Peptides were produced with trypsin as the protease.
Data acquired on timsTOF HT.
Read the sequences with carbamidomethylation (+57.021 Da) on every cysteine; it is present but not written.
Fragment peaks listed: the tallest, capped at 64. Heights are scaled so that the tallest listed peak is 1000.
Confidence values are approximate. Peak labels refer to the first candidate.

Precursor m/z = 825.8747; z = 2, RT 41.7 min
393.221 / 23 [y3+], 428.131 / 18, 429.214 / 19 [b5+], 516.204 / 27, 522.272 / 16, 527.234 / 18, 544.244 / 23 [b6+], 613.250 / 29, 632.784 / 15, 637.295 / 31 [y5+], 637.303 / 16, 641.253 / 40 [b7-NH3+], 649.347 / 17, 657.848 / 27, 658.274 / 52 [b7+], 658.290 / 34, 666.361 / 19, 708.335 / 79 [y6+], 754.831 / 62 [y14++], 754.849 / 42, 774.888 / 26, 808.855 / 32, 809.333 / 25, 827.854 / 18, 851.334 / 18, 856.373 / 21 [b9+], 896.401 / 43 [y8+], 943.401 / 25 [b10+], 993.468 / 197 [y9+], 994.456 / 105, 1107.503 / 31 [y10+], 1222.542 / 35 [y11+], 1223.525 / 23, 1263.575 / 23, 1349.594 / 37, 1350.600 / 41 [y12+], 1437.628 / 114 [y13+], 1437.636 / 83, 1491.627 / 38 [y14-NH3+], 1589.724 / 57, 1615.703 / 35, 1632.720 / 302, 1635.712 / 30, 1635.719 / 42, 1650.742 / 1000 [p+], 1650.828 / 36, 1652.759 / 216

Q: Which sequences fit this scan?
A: AAASQDNPTSAEDFAR [99%]

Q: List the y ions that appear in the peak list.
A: y3, y5, y6, y8, y9, y10, y11, y12, y13 and y14.